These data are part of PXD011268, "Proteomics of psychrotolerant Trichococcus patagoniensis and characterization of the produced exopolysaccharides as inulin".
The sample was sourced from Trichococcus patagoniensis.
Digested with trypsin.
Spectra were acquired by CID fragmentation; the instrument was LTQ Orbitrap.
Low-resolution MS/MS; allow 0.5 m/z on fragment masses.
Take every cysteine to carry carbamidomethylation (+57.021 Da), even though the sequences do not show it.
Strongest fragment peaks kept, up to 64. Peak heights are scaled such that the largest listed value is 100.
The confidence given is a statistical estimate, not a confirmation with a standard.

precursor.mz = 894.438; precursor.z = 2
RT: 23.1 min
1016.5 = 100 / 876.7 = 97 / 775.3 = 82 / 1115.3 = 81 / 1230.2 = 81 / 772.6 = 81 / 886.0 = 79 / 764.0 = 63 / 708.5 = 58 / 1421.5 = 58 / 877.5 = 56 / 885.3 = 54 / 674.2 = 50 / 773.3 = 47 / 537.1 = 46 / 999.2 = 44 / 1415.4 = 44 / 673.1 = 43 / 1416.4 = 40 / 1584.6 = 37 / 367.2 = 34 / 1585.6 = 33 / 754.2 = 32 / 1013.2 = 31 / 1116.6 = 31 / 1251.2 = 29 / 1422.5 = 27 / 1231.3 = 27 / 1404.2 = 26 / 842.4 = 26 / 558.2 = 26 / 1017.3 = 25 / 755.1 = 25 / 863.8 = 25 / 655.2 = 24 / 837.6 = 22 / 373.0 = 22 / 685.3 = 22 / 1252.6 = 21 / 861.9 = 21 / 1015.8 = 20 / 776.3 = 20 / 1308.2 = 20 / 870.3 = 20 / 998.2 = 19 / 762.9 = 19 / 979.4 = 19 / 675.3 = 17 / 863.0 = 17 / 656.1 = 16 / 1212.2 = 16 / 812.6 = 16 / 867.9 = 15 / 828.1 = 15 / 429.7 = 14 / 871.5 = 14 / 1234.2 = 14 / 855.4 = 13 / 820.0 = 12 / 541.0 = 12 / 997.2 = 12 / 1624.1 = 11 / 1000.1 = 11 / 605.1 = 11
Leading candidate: NEEGQDVQLTHGLYGK
Reliability: almost certain
Calculated monoisotopic mass: 1786.8486 Da; Explained intensity: 59%; Bond coverage: 12 of 15; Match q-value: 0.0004; Protein match: Oligopeptidase F (C8U37_10175, A0A2T5IR12); Residues: 191-206; Taxon: Trichococcus patagoniensis; Residues whose order the peaks leave open: G4-Q5, Q8-L9, G15-K16
Identified fragments:
1016.5: y9
775.3: y7
1115.3: y10
1230.2: y11
708.5: y13^2
1421.5: b13
885.3: precursor-H2O^2
674.2: y6
773.3: y14^2
537.1: y5
1415.4: y13
673.1: b6
1416.4: y13 isotope
1584.6: b14
367.2: y3
1585.6: b14 isotope
754.2: b7-H2O
1013.2: b9
1251.2: b11
1422.5: b13 isotope
1231.3: y11 isotope
558.2: b5 or y10^2
1017.3: y9 isotope
655.2: b6-H2O
837.6: y15^2
373.0: b3
776.3: y7 isotope
1308.2: b12
870.3: y8-H2O
675.3: y6 isotope
871.5: y8-H2O isotope
541.0: b5-NH3